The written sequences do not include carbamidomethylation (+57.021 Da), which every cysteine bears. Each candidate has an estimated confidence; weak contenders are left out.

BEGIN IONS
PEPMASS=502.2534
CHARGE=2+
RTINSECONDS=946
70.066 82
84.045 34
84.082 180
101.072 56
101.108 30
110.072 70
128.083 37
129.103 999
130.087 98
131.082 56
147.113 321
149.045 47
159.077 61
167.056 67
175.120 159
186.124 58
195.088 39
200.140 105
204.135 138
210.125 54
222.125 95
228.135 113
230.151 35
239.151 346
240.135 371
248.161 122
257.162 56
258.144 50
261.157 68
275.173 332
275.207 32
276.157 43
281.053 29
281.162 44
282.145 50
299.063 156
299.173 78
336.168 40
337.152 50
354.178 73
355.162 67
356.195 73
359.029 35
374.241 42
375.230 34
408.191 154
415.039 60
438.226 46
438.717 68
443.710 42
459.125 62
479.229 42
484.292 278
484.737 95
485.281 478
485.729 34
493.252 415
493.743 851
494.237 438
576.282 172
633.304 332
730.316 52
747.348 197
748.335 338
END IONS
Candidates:
- QKNGPACTK | confident
Molecular formula: C40H70N14O14S
Theoretical neutral mass: 1002.4917 Da
Precursor mass error: +0.6 ppm
Bonds covered: 8 of 8
From protein: Extrinsic protein in photosystem II (Esi_0099_0089, D8LUC2)
Position in protein: 189-197
Taxon: Ectocarpus siliculosus
Precursor neutral mass: 1002.492 Da
Matched peaks: 70.066 is immonium P, 84.045 is immonium Q-NH3, 84.082 is immonium K-NH3, 101.072 is a1+, 101.108 is immonium K, 129.103 is y1-H2O+, 130.087 is y1-NH3+, 147.113 is y1+, 230.151 is y2-H2O+, 239.151 is b2-H2O+, 240.135 is b2-NH3+, 248.161 is y2+, 257.162 is b2+, 354.178 is b3-NH3+, 408.191 is y3+, 438.226 is y8++, 479.229 is y4+, 493.252 is prec-H2O++, 493.743 is prec-NH3++, 576.282 is y5+, 633.304 is y6+, 730.316 is y7-NH3+, 747.348 is y7+

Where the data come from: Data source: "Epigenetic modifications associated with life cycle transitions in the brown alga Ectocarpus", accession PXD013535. In terms of species, the sample is from Ectocarpus siliculosus. Experimental condition: strain: Ec32; material: histones from isolated nuclei; extract: acid-extracted histones, SDS-PAGE gel band, protease digest. The protease used was trypsin. MS instrument: Q Exactive HF-X | fragmentation: HCD.